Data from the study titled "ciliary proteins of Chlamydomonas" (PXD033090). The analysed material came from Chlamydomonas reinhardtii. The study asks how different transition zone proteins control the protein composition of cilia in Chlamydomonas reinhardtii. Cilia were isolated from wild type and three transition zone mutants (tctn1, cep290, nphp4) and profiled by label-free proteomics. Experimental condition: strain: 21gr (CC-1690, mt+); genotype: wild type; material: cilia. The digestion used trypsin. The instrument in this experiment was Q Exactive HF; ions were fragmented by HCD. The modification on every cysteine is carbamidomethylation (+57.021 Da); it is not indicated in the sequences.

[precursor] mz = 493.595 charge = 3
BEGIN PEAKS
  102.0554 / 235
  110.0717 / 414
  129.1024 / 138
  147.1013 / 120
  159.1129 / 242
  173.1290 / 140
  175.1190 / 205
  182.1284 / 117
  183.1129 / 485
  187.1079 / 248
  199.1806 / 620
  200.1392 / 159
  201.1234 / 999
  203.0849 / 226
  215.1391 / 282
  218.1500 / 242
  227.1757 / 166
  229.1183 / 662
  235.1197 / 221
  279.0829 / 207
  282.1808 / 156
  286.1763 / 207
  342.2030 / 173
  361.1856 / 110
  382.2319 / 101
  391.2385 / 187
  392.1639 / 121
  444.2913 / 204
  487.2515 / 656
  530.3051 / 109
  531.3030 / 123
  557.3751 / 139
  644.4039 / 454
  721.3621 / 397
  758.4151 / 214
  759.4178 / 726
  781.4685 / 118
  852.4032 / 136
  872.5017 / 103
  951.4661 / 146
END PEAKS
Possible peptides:
* VELSVVMPHPGDAK 99%
PTMs: none | Elemental formula: C65H107N17O20S | Bonds covered: 7 of 13 | Organism: Chlamydomonas reinhardtii | Measured neutral mass: 1477.763 Da
Assignments:
BEGIN PEAKS
  102.0554 / 235 (imm(E))
  110.0717 / 414 (imm(H))
  129.1024 / 138 (y1-H2O)
  147.1013 / 120 (?)
  159.1129 / 242 (int(SV-CO))
  173.1290 / 140 (?)
  175.1190 / 205 (?)
  182.1284 / 117 (?)
  183.1129 / 485 (?)
  187.1079 / 248 (int(SV))
  199.1806 / 620 (?)
  200.1392 / 159 (y2-H2O)
  201.1234 / 999 (a2)
  203.0849 / 226 (?)
  215.1391 / 282 (?)
  218.1500 / 242 (y2)
  227.1757 / 166 (?)
  229.1183 / 662 (b2)
  235.1197 / 221 (int(PH))
  279.0829 / 207 (?)
  282.1808 / 156 (?)
  286.1763 / 207 (int(SVV))
  342.2030 / 173 (b3)
  361.1856 / 110 (y7^2)
  382.2319 / 101 (?)
  391.2385 / 187 (?)
  392.1639 / 121 (?)
  444.2913 / 204 (?)
  487.2515 / 656 (y5)
  530.3051 / 109 (?)
  531.3030 / 123 (?)
  557.3751 / 139 (?)
  644.4039 / 454 (?)
  721.3621 / 397 (y7)
  758.4151 / 214 (b7)
  759.4178 / 726 (?)
  781.4685 / 118 (?)
  852.4032 / 136 (y8)
  872.5017 / 103 (?)
  951.4661 / 146 (y9)
END PEAKS